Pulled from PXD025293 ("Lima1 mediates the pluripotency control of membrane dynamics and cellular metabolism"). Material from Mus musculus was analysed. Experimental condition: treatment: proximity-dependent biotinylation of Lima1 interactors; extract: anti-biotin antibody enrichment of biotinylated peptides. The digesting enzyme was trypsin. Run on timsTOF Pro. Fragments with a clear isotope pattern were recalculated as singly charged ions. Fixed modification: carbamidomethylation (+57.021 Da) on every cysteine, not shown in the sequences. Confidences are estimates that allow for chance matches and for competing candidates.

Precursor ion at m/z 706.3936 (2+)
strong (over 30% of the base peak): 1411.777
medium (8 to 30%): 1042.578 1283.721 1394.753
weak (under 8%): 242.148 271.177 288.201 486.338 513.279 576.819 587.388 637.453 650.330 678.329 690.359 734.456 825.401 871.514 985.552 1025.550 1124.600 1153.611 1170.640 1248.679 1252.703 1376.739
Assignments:
288.201: y2 +LR
486.338: y4 +VV
587.388: y5 +T
734.456: y6 +F
871.514: y7 +H
985.552: y8 +N
1042.578: y9 +G
1170.640: y10 +Q
1283.721: y11 +L
242.148: b3 +GAL
678.329: b7
825.401: b8 +F
1124.600: b11 +TVV
271.177: y2-17
1025.550: y9-17
513.279: y9-17^2
1153.611: y10-17
576.819: y10-18^2
1411.777: p
Call: GALQGNHFTVVLR
Confidence: 99%
Not ruled out: none in contention
Mods: none
Calculated monoisotopic mass: 1410.7732 Da
Explained intensity: 87%
Protein's organism: Mus musculus
Neutral mass: 1410.773 Da